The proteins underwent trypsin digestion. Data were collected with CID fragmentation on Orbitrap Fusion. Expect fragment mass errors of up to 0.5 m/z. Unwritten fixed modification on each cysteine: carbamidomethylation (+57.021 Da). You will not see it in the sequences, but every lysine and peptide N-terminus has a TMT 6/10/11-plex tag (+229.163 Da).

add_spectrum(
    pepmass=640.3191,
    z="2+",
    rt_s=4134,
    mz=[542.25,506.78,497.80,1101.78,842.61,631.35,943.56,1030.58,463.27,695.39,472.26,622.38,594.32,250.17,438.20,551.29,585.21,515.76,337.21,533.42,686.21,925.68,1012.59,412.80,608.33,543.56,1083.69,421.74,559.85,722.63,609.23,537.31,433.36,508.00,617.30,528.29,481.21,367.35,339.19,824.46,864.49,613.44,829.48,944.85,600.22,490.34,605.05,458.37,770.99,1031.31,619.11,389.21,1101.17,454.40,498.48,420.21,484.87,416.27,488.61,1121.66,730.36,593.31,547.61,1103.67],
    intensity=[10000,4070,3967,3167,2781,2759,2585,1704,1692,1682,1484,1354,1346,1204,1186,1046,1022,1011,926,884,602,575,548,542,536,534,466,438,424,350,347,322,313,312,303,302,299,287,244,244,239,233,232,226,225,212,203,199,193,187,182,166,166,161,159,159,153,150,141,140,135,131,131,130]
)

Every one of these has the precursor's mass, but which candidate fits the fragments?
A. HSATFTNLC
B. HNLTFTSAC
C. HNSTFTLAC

Choice B (HNLTFTSAC). Ion types: b and y; matched: 6 for A, 17 for B and 7 for C.

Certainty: confident
Peaks accounted for: {"y2": 250.17, "y3": 337.21, "a1": 339.19, "b1": 367.35, "y4": 438.20, "b2-H2O": 463.27, "b6++": 472.26, "b2": 481.21, "b7-H2O++": 506.78, "b7++": 515.76, "b8++": 551.29, "y5": 585.21, "b3": 594.32, "precursor-H2O++": 631.35, "y6": 686.21, "b4": 695.39, "b5-H2O": 824.46, "b5": 842.61, "b6-H2O": 925.68, "b6": 943.56, "b7-H2O": 1012.59, "b7": 1030.58, "b8-H2O": 1083.69, "b8": 1101.78}